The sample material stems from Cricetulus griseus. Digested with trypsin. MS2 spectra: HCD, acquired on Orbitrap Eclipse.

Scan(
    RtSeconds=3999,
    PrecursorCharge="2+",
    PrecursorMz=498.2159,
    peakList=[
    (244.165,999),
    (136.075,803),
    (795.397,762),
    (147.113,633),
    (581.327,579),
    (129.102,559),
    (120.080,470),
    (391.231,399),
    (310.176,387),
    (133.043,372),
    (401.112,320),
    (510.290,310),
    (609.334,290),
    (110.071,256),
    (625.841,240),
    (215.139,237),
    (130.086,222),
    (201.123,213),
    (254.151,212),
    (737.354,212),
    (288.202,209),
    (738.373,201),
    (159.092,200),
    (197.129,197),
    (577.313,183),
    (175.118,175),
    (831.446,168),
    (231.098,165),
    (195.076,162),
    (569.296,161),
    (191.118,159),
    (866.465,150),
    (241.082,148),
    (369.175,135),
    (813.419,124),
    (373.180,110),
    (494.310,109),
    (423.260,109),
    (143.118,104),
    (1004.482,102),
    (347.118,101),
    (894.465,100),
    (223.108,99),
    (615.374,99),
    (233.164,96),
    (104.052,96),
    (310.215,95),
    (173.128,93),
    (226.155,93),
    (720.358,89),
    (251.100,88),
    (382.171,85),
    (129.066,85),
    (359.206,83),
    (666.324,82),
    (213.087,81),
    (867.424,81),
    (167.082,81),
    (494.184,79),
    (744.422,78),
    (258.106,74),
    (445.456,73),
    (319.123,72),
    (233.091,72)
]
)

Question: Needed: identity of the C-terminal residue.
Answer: K, that is, lysine.

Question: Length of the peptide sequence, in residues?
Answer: 7 residues.

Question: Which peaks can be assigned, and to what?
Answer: {"y1 +K": 147.113, "y2 +P": 244.165, "y3 +F": 391.231, "y4 +W": 577.313, "y5(2+) +C(+57.02)": 369.175, "y1-18": 129.102, "y1-17": 130.086, "y2-18": 226.155, "b2-18": 241.082, "b3-18": 401.112, "a2": 231.098, "int C(+57.02)WF": 494.184, "imm F": 120.080, "imm C(cam)": 133.043, "imm W": 159.092}

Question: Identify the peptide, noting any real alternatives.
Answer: EEC(+57.02)WFPK - 99%

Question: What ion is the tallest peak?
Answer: That peak, m/z 244.165, is y2: the last 2 residues (PK), charge 1+.